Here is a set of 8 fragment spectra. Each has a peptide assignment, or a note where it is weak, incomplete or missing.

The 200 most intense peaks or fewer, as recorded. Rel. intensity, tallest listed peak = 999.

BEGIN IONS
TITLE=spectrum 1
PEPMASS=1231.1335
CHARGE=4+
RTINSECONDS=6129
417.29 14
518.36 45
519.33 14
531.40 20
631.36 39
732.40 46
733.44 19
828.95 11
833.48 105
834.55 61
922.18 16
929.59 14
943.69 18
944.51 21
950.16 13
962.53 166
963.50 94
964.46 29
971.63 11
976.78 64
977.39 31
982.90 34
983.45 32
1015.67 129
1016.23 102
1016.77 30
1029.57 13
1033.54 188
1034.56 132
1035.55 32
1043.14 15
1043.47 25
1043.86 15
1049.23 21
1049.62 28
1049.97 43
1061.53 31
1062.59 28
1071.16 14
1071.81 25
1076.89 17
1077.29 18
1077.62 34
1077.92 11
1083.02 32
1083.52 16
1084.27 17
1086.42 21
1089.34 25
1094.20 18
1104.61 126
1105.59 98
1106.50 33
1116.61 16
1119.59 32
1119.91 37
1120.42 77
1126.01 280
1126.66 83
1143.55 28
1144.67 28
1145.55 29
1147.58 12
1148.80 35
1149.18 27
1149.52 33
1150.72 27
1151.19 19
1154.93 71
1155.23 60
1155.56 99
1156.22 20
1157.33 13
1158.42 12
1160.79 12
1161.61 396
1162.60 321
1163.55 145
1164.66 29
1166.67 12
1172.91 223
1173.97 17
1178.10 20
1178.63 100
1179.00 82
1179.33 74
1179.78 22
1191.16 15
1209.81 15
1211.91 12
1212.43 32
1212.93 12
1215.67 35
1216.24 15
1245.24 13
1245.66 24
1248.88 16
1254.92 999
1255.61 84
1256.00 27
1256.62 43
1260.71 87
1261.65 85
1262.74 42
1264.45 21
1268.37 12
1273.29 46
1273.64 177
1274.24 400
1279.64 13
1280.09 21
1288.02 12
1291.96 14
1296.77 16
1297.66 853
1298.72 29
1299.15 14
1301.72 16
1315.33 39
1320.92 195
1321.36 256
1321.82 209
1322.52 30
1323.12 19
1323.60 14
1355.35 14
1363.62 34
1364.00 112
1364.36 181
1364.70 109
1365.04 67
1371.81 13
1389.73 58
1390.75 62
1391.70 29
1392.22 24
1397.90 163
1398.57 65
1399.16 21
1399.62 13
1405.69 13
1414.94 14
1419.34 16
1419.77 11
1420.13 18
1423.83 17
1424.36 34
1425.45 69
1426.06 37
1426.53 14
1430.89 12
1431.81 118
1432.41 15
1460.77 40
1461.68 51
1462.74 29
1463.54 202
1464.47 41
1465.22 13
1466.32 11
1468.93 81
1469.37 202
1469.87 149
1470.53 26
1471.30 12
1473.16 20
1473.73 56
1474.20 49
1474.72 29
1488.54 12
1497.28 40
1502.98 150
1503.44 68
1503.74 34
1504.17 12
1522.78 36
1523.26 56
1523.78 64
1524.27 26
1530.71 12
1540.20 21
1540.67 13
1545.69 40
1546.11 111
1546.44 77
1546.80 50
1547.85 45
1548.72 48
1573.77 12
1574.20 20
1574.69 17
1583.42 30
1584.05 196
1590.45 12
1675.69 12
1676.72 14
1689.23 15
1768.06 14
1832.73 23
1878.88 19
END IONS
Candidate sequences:
1. (tmtpro)-NREELDK(tmtpro)YWSQQIEESTTVVTTQSAEVGAAETTLTELR | 99%
Formula: C199[13C]14H344N52[15N]4O76
Backbone bonds with an ion: 12 of 37
Taxon: Homo sapiens
Stretches of unproven order: N1-D6, K7-V20, T21-S24, E31-T32, T35-R38
Matched peaks: 518.36 -> y4 | 631.36 -> y5 | 732.40 -> y6 | 962.53 -> y8 | 1033.54 -> y9 | 1104.61 -> y10 | 1161.61 -> y11 | 1260.71 -> y12 | 1389.73 -> y13 | 1460.77 -> y14 | 1061.53 -> b6 | 1522.78 -> b20^2+ | 1178.63 -> b25^3+ | 1273.64 -> b28^3+ | 1320.92 -> b30^3+ | 1468.93 -> b34^3+ | 944.51 -> y8-H2O | 833.48 -> y7 or b4 | 1015.67 -> b20^3+ or y9-H2O | 1364.00 -> y34^3+ or b31^3+ | 519.33 -> y4 M+1 | 733.44 -> y6 M+1 | 963.50 -> y8 M+1 | 1034.56 -> y9 M+1 | 1105.59 -> y10 M+1 | 1162.60 -> y11 M+1 | 1261.65 -> y12 M+1 | 1390.75 -> y13 M+1

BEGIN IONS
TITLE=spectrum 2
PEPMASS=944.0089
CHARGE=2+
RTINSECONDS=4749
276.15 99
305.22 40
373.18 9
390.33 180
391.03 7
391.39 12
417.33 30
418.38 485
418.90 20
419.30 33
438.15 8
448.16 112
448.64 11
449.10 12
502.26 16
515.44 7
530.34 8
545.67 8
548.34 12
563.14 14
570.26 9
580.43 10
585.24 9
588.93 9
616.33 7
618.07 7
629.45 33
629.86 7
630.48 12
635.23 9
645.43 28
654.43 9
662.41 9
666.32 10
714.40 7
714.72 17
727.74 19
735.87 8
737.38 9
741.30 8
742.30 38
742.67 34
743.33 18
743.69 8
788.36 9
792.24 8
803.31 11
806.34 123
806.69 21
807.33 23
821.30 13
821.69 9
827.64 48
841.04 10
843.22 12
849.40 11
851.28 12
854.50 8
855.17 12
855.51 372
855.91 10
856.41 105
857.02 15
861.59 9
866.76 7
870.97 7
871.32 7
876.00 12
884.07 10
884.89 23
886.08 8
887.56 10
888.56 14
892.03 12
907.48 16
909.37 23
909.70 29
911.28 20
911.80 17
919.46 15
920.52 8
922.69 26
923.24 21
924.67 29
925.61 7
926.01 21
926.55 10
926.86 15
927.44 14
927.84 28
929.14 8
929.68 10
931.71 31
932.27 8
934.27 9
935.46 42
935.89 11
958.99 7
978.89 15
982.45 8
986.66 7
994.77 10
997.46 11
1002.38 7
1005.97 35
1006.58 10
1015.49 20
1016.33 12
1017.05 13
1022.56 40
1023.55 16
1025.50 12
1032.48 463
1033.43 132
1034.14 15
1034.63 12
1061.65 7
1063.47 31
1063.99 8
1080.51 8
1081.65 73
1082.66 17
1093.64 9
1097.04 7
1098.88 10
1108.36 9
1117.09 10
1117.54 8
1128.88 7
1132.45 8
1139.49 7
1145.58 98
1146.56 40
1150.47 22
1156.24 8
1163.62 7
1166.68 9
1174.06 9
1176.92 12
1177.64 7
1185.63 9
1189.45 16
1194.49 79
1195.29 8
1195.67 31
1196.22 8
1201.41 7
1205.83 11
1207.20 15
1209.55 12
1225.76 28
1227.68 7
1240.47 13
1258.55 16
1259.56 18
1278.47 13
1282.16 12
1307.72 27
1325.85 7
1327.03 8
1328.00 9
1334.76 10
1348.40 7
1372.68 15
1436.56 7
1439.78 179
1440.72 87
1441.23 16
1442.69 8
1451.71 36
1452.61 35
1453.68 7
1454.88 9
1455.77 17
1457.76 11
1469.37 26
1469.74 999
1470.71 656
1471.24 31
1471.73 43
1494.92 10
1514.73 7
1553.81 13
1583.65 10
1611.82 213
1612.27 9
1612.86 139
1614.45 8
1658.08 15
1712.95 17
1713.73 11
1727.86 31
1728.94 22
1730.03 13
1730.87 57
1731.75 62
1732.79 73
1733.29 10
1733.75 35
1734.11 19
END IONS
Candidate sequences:
1. (tmtpro)-IPNLLPEGSVDGDTR | 99%
Formula: C75[13C]7H136N20[15N]2O28
Backbone bonds with an ion: 8 of 14
Taxon: Homo sapiens
Stretches of unproven order: P2-N3, P6-E7, G8-S9, V10-D11, G12-D13, T14-R15
Matched peaks: 276.15 -> y2 | 448.16 -> y4 | 806.34 -> y8 | 1032.48 -> y10 | 1145.58 -> y11 | 1469.74 -> y14 | 418.38 -> b1 | 629.45 -> b3 | 855.51 -> b5 | 1081.65 -> b7 | 1225.76 -> b9 | 1439.78 -> b11 | 1611.82 -> b13 | 1015.49 -> y10-NH3 | 1451.71 -> y14-H2O | 1307.72 -> b10-NH3 | 390.33 -> a1 | 827.64 -> a5 | 924.67 -> a6 | 1016.33 -> y10-NH3 M+1 | 1033.43 -> y10 M+1 | 1082.66 -> b7 M+1 | 1146.56 -> y11 M+1 | 1440.72 -> b11 M+1 | 1470.71 -> y14 M+1

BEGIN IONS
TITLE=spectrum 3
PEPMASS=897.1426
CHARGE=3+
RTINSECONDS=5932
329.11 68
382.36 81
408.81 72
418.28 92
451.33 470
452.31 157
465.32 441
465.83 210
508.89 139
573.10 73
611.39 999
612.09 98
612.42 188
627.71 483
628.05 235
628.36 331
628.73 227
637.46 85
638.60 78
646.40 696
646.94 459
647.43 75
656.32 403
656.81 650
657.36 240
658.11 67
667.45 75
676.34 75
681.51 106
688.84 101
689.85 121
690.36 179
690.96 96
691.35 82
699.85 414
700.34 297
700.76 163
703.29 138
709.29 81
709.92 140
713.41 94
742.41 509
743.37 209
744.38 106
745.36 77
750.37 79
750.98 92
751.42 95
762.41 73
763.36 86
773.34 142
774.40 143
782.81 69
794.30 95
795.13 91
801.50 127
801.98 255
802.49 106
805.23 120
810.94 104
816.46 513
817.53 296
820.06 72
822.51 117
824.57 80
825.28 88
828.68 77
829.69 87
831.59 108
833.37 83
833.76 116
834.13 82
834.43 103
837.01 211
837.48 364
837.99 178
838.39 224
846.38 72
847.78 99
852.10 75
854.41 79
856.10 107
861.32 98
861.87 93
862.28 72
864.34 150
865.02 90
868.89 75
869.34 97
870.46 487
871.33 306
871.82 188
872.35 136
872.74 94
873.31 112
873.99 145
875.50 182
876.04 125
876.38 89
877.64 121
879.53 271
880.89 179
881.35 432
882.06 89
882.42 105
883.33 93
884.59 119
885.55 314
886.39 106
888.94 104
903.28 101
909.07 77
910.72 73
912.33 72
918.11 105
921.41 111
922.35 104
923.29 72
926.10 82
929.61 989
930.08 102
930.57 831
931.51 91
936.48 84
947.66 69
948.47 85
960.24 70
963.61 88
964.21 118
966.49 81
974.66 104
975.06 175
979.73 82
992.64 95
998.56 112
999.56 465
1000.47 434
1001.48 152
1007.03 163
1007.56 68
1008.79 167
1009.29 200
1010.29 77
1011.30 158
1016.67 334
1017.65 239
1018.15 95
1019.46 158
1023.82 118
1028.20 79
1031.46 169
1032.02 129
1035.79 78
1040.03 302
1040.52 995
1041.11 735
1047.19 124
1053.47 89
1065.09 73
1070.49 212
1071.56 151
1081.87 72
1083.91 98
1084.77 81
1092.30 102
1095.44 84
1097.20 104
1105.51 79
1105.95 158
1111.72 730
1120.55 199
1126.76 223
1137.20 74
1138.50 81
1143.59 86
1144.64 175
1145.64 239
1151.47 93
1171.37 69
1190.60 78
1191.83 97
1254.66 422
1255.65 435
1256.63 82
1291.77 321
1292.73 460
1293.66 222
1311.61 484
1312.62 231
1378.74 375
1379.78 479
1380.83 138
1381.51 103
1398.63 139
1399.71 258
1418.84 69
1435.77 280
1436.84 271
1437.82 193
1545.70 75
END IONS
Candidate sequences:
1. (tmtpro)-LGDLLISQFSGPSAEQMC(cam)K(tmtpro) | 99%
Formula: C105[13C]14H195N25[15N]4O36S2
Backbone bonds with an ion: 14 of 18
Taxon: Homo sapiens
Stretches of unproven order: G2-L5, P12-S13
Matched peaks: 451.33 -> y1 | 611.39 -> y2 | 742.41 -> y3 | 870.46 -> y4 | 999.56 -> y5 | 1070.49 -> y6 | 1254.66 -> y8 | 1311.61 -> y9 | 656.81 -> y9^2+ | 1398.63 -> y10 | 699.85 -> y10^2+ | 1545.70 -> y11 | 773.34 -> y11^2+ | 837.48 -> y12^2+ | 881.35 -> y13^2+ | 418.28 -> b1 | 816.46 -> b5 | 929.61 -> b6 | 1016.67 -> b7 | 1144.64 -> b8 | 1291.77 -> b9 | 646.40 -> b9^2+ | 1378.74 -> b10 | 1435.77 -> b11 | 910.72 -> b15^2+ | 974.66 -> b16^2+ | 1040.52 -> b17^2+ | 1053.47 -> y6-NH3 | 1418.84 -> b11-NH3 | 452.31 -> y1 M+1 | 743.37 -> y3 M+1 | 817.53 -> b5 M+1 | 871.33 -> y4 M+1 | 1017.65 -> b7 M+1 | 1071.56 -> y6 M+1 | 1312.62 -> y9 M+1 | 1436.84 -> b11 M+1

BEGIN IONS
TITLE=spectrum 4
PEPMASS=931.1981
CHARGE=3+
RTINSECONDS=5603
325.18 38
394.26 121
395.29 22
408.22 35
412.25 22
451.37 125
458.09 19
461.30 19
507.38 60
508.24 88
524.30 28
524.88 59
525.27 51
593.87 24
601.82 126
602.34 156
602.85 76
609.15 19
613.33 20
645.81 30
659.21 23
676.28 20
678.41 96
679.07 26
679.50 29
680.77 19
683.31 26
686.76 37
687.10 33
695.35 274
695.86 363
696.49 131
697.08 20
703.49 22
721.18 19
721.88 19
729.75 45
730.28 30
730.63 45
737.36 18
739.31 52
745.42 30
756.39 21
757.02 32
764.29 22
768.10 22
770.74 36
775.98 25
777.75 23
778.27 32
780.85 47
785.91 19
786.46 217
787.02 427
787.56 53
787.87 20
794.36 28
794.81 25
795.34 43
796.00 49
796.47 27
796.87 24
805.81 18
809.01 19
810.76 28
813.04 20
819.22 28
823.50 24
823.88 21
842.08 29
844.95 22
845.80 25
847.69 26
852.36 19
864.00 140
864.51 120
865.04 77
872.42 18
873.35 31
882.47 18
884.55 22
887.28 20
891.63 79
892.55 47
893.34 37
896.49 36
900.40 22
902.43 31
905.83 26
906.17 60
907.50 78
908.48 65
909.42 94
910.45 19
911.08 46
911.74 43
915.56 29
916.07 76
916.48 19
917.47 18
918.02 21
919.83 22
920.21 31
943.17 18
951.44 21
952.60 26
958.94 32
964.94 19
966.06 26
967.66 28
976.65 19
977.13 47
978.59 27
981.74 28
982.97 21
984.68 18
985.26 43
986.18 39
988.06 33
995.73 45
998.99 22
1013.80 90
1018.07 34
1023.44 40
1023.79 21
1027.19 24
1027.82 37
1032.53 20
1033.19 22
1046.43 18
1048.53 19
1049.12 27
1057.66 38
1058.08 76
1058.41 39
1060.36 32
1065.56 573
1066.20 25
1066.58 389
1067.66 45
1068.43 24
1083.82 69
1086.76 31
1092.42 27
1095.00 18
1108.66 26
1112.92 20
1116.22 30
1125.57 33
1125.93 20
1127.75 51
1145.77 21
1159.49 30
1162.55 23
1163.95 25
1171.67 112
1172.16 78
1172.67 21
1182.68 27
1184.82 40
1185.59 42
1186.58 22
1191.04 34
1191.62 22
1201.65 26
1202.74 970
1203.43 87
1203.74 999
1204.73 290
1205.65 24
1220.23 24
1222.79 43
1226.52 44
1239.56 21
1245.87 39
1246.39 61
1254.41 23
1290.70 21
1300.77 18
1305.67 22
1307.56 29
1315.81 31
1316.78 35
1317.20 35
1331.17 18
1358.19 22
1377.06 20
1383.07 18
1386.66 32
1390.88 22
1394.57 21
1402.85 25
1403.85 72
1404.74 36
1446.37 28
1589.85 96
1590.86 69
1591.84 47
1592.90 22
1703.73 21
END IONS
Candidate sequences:
1. (tmtpro)-TPSFGISAPQVSIPDVNVNLK(tmtpro) | 90%
Formula: C114[13C]14H209N27[15N]4O37
Backbone bonds with an ion: 10 of 20
Taxon: Homo sapiens
Stretches of unproven order: T1-G5, S7-A8, P9-Q10, P14-V16, N17-V18, N19-L20
Matched peaks: 451.37 -> y1 | 678.41 -> y3 | 891.63 -> y5 | 1202.74 -> y8 | 602.34 -> y8^2+ | 1315.81 -> y9 | 1402.85 -> y10 | 864.00 -> y13^2+ | 794.36 -> b5 | 907.50 -> b6 | 1065.56 -> b8 | 1290.70 -> b10 | 695.86 -> b11^2+ | 1589.85 -> b13 | 786.46 -> b13-H2O^2+ | 892.55 -> y5 M+1 | 1590.86 -> b13 M+1

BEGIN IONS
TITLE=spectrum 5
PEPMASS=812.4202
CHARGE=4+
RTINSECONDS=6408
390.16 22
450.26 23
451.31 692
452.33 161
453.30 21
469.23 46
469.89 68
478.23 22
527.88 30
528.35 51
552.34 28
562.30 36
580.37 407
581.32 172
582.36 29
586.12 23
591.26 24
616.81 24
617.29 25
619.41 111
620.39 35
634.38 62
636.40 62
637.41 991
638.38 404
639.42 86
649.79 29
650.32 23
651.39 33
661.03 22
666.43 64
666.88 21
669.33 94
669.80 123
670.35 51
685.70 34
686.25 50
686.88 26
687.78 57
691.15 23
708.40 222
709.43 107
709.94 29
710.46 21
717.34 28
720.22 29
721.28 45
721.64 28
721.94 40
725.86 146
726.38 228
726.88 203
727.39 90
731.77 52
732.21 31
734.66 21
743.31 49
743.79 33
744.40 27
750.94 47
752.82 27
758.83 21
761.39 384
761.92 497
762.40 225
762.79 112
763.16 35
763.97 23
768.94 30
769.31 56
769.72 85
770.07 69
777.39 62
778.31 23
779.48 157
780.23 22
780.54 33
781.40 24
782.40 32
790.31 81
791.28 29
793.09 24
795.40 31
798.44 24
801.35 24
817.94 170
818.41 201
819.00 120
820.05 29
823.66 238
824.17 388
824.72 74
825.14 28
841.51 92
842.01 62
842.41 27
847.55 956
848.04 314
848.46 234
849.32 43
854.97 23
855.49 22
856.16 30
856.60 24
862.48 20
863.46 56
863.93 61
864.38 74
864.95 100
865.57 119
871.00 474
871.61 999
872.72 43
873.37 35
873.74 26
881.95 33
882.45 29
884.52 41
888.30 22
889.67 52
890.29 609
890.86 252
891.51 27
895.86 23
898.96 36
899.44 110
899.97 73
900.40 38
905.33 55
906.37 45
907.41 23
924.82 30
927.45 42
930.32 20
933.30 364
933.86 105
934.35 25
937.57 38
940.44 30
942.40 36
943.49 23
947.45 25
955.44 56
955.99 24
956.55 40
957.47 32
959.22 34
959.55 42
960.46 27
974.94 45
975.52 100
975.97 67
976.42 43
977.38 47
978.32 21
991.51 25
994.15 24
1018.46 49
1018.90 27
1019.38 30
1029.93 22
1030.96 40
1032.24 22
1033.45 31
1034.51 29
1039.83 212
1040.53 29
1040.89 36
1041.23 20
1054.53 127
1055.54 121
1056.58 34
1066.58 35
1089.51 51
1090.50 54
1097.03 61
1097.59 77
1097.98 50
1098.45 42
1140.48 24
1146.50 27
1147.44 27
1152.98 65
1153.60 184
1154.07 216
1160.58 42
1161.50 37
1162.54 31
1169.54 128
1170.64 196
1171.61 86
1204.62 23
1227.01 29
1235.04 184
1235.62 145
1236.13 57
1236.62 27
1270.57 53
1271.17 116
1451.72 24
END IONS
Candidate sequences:
1. (tmtpro)-DDVSSFVDPALALQDAQDLYAAGEK(tmtpro) | 99%
Formula: C131[13C]14H226N30[15N]4O49
Backbone bonds with an ion: 12 of 24
Taxon: Homo sapiens
Stretches of unproven order: D1-V3, S4-V7, P9-L11, Q14-Q17, D18-Y20
Matched peaks: 451.31 -> y1 | 580.37 -> y2 | 637.41 -> y3 | 708.40 -> y4 | 779.48 -> y5 | 1170.64 -> y8 | 899.44 -> y14^2+ | 1039.83 -> y17^2+ | 634.38 -> b3 | 1054.53 -> b7 | 1169.54 -> b8 | 761.39 -> b12^2+ | 818.41 -> b13^2+ | 619.41 -> y3-H2O | 790.31 -> b5-H2O | 452.33 -> y1 M+1 | 581.32 -> y2 M+1 | 638.38 -> y3 M+1 | 709.43 -> y4 M+1 | 791.28 -> b5-H2O M+1 | 1171.61 -> y8 M+1

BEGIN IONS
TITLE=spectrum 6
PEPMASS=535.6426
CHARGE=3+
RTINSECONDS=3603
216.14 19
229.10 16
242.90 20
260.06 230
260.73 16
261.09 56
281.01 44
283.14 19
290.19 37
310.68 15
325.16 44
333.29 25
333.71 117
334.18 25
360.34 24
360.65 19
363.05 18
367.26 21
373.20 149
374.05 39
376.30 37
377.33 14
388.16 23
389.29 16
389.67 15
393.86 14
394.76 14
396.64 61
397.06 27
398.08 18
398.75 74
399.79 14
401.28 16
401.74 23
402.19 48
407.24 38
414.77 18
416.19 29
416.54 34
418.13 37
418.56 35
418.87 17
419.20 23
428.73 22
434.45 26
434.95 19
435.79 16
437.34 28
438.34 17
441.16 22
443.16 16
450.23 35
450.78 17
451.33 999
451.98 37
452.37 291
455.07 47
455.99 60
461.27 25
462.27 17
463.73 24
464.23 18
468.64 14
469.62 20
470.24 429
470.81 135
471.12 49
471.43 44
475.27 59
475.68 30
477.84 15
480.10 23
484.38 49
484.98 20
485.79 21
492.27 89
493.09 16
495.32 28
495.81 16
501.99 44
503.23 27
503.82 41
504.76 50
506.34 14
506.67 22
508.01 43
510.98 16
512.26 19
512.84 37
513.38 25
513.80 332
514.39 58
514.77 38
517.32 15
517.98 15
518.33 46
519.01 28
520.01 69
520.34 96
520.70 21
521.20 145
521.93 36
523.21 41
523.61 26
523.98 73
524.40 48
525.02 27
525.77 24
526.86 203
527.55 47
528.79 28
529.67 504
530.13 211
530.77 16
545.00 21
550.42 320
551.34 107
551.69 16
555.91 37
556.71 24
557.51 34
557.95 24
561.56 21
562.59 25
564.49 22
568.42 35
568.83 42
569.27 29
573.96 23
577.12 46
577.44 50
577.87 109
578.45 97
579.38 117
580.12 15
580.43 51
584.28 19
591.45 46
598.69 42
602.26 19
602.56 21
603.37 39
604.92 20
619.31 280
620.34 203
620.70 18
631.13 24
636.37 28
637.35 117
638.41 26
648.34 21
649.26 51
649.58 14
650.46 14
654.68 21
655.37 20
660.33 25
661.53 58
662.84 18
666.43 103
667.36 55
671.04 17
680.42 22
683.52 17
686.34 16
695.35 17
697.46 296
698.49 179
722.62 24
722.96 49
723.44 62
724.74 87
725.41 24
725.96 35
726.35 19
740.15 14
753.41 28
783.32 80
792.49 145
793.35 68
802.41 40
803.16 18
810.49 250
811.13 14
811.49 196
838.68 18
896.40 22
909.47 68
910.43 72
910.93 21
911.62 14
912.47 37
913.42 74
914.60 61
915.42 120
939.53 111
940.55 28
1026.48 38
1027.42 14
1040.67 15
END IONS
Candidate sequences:
1. (tmtpro)-ASSELFSQK(tmtpro) | 60%
Matched peaks: 451.33 -> y1 | 579.38 -> y2 | 666.43 -> y3 | 333.71 -> y3^2+ | 376.30 -> b1 | 550.42 -> b3 | 792.49 -> b5 | 939.53 -> b6 | 470.24 -> b6^2+ | 513.80 -> b7^2+ | 577.87 -> b8^2+ | 529.67 -> precursor-H2O^3+ | 551.34 -> b3 M+1 | 667.36 -> y3 M+1 | 793.35 -> b5 M+1 | 940.55 -> b6 M+1

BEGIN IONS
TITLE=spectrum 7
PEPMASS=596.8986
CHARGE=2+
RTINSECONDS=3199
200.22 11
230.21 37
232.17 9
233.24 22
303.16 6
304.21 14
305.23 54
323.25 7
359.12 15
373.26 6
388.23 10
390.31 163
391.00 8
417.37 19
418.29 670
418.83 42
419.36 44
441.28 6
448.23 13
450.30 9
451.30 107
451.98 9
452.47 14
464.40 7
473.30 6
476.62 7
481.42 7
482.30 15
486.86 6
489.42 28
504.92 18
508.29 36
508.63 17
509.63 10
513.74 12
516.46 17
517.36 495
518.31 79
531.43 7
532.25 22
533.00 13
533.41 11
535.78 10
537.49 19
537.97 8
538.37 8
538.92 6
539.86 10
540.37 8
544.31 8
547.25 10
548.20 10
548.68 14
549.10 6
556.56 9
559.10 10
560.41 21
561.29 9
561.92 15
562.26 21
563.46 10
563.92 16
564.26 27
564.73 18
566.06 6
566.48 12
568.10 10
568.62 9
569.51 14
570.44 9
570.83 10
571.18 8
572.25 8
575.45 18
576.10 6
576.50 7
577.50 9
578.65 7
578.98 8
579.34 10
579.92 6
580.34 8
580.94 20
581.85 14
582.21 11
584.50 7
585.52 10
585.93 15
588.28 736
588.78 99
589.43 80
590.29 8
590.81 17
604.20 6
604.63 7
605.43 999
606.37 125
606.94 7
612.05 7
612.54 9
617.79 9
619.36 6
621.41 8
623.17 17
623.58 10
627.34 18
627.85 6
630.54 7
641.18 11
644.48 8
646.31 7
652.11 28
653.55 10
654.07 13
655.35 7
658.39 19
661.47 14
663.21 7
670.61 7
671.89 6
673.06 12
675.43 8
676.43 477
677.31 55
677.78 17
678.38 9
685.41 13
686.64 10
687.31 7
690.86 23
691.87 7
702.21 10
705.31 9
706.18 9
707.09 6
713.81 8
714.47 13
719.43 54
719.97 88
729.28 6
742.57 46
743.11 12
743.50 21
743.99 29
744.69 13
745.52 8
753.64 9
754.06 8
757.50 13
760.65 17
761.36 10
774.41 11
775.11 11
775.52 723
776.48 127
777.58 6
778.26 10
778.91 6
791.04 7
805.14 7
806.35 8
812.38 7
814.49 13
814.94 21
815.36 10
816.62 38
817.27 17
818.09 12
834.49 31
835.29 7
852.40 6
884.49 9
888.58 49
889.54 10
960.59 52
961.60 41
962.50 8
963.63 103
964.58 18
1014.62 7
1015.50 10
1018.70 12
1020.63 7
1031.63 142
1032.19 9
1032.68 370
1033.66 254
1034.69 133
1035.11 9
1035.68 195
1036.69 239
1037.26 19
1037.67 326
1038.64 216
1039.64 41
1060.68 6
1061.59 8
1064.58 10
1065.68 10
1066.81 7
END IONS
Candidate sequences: unidentified

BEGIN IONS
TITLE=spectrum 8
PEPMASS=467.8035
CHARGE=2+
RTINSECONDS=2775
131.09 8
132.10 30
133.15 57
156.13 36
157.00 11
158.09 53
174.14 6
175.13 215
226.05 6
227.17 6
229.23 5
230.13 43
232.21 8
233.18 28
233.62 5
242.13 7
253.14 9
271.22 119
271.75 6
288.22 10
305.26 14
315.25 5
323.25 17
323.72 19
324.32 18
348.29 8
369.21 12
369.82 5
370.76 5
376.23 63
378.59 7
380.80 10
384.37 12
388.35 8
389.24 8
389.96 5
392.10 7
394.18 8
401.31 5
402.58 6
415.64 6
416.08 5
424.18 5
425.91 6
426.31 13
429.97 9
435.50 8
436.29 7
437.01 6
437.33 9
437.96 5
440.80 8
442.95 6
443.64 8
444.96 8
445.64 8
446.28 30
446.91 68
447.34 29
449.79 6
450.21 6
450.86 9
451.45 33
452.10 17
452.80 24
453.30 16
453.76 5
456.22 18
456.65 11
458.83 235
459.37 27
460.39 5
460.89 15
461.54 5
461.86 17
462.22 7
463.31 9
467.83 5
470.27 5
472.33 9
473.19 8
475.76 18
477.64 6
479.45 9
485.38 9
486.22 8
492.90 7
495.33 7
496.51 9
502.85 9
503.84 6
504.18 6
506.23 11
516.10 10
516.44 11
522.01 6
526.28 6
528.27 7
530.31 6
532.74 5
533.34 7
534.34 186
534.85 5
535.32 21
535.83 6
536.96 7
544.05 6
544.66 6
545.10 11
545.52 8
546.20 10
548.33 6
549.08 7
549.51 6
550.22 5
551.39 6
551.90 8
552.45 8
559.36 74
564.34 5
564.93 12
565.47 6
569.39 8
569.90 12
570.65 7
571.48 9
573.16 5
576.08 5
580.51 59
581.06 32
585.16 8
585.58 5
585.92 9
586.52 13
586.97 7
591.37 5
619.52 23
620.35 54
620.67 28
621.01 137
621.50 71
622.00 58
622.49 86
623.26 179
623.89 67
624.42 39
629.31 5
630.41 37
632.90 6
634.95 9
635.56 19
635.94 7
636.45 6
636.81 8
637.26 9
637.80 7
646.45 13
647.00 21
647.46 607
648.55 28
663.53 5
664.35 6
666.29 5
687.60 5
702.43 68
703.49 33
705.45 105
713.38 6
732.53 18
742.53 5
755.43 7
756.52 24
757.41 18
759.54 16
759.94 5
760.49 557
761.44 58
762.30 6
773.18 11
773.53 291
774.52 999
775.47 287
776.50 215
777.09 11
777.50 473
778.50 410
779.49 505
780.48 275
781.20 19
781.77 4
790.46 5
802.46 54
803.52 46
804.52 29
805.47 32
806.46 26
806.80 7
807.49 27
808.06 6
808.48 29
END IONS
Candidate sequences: unidentified

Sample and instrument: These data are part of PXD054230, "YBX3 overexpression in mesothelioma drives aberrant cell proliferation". Source species: Homo sapiens. Experimental condition: material: cultured cells; mixed conditions: mesothelioma patient-derived cell lines 7T, 8T, 13T and healthy primary control cells. The protein sample was treated with trypsin for digestion. Tandem mass spectra were obtained on Orbitrap Fusion Lumos by means of CID fragmentation. Expect fragment mass errors of up to 0.5 m/z.